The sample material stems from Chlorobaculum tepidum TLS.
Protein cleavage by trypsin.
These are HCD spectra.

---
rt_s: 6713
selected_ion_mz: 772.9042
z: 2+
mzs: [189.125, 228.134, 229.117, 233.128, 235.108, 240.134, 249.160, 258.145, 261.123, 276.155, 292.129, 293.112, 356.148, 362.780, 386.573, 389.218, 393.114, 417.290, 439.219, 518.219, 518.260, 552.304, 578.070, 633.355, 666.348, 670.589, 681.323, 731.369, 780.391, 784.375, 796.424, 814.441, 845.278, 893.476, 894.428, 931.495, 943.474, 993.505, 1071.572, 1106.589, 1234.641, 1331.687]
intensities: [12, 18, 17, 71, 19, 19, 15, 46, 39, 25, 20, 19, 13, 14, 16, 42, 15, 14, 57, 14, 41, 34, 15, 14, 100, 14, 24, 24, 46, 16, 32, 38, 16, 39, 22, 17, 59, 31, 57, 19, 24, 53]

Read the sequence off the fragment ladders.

The precursor's neutral mass is 1543.794 Da, given m/z 772.9042 and charge 2+.

y series, C-terminal residue first, counted from water plus a proton (19.018):
y2 276.155: +257.137 = a gap (could be E + K, or R + T, in either order)
y3 439.219: +163.064 = Y
y4 552.304: +113.085 = L/I
y6 814.441: +262.137 = a gap (could be V + Y, in either order)
y7 943.474: +129.033 = E
y8 1071.572: +128.098 = K
y9 1234.641: +163.069 = Y
y10 1331.687: +97.046 = P
What remains between the final y ion and the whole peptide (MH+)? 213.11 = a gap (could be G + R, or N + V, in either order)

Start at 1.007 (a proton) and follow the b series from the N-terminus:
b ion 731.369: +730.362 = an unresolved gap
b ion 894.428: +163.059 = Y
b ion 993.505: +99.077 = V
b ion 1106.589: +113.084 = L/I
Beyond the last b ion, up to the whole peptide (MH+, less water): 420.20 = an unresolved gap

The steps fix [213.11 Da]PYKEYVLY[257.137 Da], where a mass stands for residues that they leave open. Each L may be isoleucine.

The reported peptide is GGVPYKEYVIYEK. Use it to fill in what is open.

213.11 Da is GGV, whose residues add up to 213.111.
257.137 Da is EK, whose residues add up to 257.138.
The whole peptide comes to 1543.792 Da, against 1543.794 measured.

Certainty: 99%
Fragment ions:
ion	m/z
internal PY-28	233.128
y2-18	258.145
internal PY	261.123
y2	276.155
internal EY	293.112
internal PYK	389.218
y3	439.219
internal PYKE	518.260
y4	552.304
y5-18	633.355
y10^2	666.348
internal PYKEY	681.323
b7	731.369
internal PYKEYV	780.391
y6-18	796.424
y6	814.441
b8	894.428
y7	943.474
b9	993.505
y8	1071.572
b10	1106.589
y9	1234.641
y10	1331.687